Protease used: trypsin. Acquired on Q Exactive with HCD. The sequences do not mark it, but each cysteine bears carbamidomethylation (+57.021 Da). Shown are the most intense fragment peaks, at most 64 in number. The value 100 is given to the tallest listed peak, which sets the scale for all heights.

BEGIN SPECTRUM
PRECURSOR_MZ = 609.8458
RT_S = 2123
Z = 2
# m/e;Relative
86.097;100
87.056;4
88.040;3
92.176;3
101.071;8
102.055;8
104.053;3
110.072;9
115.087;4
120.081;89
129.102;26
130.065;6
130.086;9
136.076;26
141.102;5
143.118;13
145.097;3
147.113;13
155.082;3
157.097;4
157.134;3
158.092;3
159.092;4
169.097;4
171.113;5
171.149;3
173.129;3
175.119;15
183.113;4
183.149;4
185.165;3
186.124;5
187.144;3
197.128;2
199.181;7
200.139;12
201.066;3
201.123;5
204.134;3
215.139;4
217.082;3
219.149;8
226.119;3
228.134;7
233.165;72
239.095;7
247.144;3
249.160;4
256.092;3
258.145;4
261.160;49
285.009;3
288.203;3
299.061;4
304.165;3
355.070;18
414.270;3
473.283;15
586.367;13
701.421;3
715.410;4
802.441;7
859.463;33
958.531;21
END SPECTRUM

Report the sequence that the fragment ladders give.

The precursor ion (m/z 609.8458, charge 2+) has a neutral mass of 1217.677 Da.

y series (read from the C-terminus; start 19.018, water plus a proton):
y1 175.119: +156.101 = R
y2 288.203: +113.084 = L/I
y4 473.283: +185.080 = a gap that may be A + N, or G + Q (this step gives no order)
y5 586.367: +113.084 = L/I
y6 715.410: +129.043 = E
y7 802.441: +87.031 = S
y8 859.463: +57.022 = G
y9 958.531: +99.068 = V
Remaining mass between the last y ion and MH+: 260.15 = a gap that may be F + L/I (this step gives no order)

Sequence with mass gaps: (260.15 Da)VGSEL(185.080 Da)LR. L stands for leucine or isoleucine, which have the same mass.

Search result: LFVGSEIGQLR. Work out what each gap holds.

260.15 Da is LF, whose residues add up to 260.152.
185.080 Da is GQ, whose residues add up to 185.080.
Its calculated mass is 1217.677 Da, and the precursor gives 1217.677.

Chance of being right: 99%
Assigned peaks: 86.10 [imm(L/I)] | 120.08 [imm(F)] | 233.17 [a2] | 261.16 [b2] | 859.46 [y8] | 129.10 [internal VG-CO] | 958.53 [y9] | 473.28 [y4] | 175.12 [y1] | 143.12 [internal IG-CO] | 586.37 [y5] | 102.06 [imm(E)] | 219.15 [internal FV-CO] | 101.07 [imm(Q)] | 802.44 [y7] | 171.11 [internal IG] | 157.10 [internal VG] | 715.41 [y6] | 247.14 [internal FV] | 217.08 [internal SE] | 304.17 [internal FVG] | 158.09 [y1-NH3] | 288.20 [y2]